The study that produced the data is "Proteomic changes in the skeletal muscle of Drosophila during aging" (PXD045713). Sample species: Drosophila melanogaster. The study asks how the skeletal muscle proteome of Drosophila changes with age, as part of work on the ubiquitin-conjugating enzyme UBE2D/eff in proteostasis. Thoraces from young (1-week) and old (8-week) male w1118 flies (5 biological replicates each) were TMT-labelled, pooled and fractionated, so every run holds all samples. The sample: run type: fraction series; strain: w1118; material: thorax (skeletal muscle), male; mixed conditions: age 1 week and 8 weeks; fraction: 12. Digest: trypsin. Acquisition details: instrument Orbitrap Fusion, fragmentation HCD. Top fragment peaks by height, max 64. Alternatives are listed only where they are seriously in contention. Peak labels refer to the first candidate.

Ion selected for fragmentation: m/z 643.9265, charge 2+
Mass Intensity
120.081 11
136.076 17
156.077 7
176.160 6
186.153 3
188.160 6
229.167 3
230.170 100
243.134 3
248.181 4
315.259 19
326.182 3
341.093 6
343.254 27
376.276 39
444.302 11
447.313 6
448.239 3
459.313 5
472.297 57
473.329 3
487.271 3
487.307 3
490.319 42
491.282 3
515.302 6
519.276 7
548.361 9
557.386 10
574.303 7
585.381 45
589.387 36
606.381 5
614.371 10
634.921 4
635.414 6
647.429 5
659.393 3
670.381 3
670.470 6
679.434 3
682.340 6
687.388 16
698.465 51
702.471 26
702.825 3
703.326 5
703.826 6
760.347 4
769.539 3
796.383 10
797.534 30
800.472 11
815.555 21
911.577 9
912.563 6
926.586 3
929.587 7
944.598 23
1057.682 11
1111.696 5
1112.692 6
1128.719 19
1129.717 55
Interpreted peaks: y1+ (376.28); y2+ (490.32); y3+ (589.39); y4+ (702.47); y5+ (815.56); y6+ (944.60); b1+ (343.25); b2+ (472.30); b3+ (585.38); b4+ (698.47); b5+ (797.53); b6+ (911.58); y6-H2O+ (926.59); a1+ (315.26); a2+ (444.30); a3+ (557.39); a4+ (670.47); a5+ (769.54); precursor-H2O++ (634.92); precursor-NH3++ (635.41); internal-EL (243.13); intact tag (230.17)
Possible sequences:
1) (tmt)-LELLVNK(tmt) | high, 99%
Modifications: a TMT 6/10/11-plex tag on the N-terminus and a TMT 6/10/11-plex tag on K7 | Elemental formula: C54[13C]8H109N11[15N]2O15 | Calculated monoisotopic mass: 1285.8375 Da | Explained intensity: 64% | Cleavages seen: 6 of 6 | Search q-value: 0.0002 | Protein match: Vesicle-associated membrane protein 7 (Vamp7, Q7JYX5) | Location: 154-160 | Protein's organism: Drosophila melanogaster | Observed mass: 1285.838 Da | Stretches of unproven order: none